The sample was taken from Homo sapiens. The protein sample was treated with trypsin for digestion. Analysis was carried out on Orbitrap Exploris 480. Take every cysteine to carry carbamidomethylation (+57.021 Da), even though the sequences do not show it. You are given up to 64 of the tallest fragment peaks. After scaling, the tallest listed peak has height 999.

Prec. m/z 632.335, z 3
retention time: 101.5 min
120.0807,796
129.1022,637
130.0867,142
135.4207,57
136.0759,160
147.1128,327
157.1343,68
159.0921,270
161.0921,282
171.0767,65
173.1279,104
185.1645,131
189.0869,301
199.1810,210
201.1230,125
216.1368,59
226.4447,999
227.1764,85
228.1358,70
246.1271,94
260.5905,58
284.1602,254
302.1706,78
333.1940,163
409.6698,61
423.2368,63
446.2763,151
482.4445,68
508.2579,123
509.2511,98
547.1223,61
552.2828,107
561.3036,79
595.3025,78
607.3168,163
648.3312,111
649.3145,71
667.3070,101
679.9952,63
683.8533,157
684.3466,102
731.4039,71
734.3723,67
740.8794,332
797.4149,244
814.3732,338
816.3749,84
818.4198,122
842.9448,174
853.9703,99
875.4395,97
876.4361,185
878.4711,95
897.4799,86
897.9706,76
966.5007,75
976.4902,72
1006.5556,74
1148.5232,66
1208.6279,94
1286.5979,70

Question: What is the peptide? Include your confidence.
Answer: TSLLNASSDKFVADLWK (almost certain)

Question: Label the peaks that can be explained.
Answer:
* 147.11 = y1
* 333.19 = y2
* 446.28 = y3
* 561.30 = y4
* 731.40 = y6
* 878.47 = y7
* 1006.56 = y8
* 1208.63 = y10
* 648.33 = y11^2
* 683.85 = y12^2
* 740.88 = y13^2
* 797.41 = y14^2
* 853.97 = y15^2
* 897.48 = y16^2
* 189.09 = b2
* 302.17 = b3
* 129.10 = y1-18
* 130.09 = y1-17
* 171.08 = b2-18
* 284.16 = b3-18
* 161.09 = a2
* 173.13 = SL-28 internal
* 199.18 = LL-28 internal
* 201.12 = SL internal
* 227.18 = LL internal
* 228.14 = LN internal
* 120.08 = immonium F
* 159.09 = immonium W

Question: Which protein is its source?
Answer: Myosin-11 (MYH11, P35749), residues 604 to 620.

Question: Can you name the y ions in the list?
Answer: y1, y2, y3, y4, y6, y7, y8, y10, y11, y12, y13, y14, y15 and y16.

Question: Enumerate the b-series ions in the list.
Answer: b2 and b3.

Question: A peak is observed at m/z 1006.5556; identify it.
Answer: Ion y8 is the peak at m/z 1006.5556: the last 8 residues (KFVADLWK), charge 1+.